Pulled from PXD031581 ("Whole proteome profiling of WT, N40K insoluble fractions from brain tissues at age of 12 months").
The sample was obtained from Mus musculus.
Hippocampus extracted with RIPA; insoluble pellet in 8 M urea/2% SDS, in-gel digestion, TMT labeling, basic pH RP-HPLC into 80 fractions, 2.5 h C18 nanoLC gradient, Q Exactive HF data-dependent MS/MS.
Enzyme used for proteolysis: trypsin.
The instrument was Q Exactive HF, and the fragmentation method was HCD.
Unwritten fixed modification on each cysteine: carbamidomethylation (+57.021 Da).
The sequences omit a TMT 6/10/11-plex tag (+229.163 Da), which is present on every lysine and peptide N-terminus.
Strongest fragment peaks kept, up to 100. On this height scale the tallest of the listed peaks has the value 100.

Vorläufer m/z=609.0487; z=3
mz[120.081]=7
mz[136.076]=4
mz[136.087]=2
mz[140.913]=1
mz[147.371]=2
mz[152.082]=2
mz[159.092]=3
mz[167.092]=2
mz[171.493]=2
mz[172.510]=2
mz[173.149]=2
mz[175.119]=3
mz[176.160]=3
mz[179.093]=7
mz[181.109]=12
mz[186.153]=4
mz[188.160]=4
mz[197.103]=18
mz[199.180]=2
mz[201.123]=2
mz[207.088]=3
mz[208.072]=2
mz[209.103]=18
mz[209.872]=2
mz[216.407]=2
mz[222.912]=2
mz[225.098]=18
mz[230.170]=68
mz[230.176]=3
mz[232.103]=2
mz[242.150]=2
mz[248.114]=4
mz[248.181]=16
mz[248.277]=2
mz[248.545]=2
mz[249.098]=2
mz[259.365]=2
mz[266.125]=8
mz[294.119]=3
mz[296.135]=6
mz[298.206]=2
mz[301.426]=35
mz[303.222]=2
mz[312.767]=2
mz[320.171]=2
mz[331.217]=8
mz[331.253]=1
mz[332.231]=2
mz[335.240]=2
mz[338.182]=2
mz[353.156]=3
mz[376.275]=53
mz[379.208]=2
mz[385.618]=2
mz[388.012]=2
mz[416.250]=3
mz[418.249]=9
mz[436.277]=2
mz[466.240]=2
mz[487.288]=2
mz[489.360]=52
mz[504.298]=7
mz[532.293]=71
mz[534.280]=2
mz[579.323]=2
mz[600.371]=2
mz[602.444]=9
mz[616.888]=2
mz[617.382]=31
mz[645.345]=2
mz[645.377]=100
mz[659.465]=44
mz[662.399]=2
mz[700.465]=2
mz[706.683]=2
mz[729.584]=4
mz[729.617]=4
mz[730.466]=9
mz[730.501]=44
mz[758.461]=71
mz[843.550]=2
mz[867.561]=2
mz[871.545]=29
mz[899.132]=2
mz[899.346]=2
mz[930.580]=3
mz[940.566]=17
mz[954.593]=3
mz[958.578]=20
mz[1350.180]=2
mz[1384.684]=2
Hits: {"TSNLLLSHAGILK": "99%"}
Modified residues: only the fixed ones; Monoisotopic mass: 1824.1239 Da; Precursor mass error: +0.2 ppm; Cleavages seen: 12 of 12; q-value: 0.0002; Taxon: Mus musculus; Observed mass: 1824.124 Da; Stretches of unproven order: none
Assigned peaks: int HA-CO 181.109 | int SH-CO 197.103 | int LS 201.123 | int SH-H2O 207.088 | int HA 209.103 | int SH 225.098 | whole tag 230.170 | int AGI 242.150 | int HAG 266.125 | int SHA 296.135 | a(1)+ 303.222 | int LSH-H2O 320.171 | b(1)+ 331.217 | int LSH 338.182 | int SHAG 353.156 | y(1)+ 376.275 | int HAGI 379.208 | b(2)+ 418.249 | y(2)+ 489.360 | a(3)+ 504.298 | b(3)+ 532.293 | y(3)+ 602.444 | a(4)+ 617.382 | b(4)+ 645.377 | y(4)+ 659.465 | a(5)+ 730.466 | y(5)+ 730.501 | b(5)+ 758.461 | a(6)+ 843.550 | y(6)+ 867.561 | b(6)+ 871.545 | a(7)+ 930.580 | b(7)-H2O+ 940.566 | y(7)+ 954.593 | b(7)+ 958.578